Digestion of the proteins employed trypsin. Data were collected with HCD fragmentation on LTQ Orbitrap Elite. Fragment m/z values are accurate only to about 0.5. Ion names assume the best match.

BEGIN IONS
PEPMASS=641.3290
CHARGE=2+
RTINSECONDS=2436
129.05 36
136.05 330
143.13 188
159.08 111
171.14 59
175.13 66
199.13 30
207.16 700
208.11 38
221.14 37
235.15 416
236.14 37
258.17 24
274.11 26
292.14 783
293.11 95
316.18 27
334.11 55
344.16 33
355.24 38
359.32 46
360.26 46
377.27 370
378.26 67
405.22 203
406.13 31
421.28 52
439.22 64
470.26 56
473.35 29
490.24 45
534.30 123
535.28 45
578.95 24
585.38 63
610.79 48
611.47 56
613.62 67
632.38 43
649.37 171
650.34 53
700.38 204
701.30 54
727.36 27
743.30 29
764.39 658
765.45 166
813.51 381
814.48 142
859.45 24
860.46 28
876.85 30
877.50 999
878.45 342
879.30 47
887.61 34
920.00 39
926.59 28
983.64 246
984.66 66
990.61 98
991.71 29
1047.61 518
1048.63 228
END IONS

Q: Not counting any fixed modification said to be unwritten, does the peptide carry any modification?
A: Yes, list oxidation on M9.

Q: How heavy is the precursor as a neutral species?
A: Computed: 1280.643 Da. Method: (m/z − 1.00728) × 2.

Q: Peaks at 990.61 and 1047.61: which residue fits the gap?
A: Delta = 57.00; match: glycine (G) (residue mass 57.02).

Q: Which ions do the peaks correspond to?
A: 175.13 -> y1 | 421.28 -> y3 | 534.30 -> y4 | 649.37 -> y5 | 764.39 -> y6 | 877.50 -> y7 | 439.22 -> y7 2+ | 990.61 -> y8 | 1047.61 -> y9 | 235.15 -> b2 | 292.14 -> b3 | 405.22 -> b4 | 859.45 -> y7-H2O | 860.46 -> y7-NH3 | 207.16 -> a2 | 377.27 -> a4 | 136.05 -> imm Y | 406.13 -> b4 iso1 | 535.28 -> y4 iso1 | 650.34 -> y5 iso1 | 765.45 -> y6 iso1 | 878.45 -> y7 iso1 | 991.71 -> y8 iso1 | 1048.63 -> y9 iso1

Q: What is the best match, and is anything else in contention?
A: AYGIIDDIM(ox)VR (confident, 99%)

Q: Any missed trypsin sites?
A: None were missed.

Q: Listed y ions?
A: y1, y3, y4, y5, y6, y7, y8 and y9.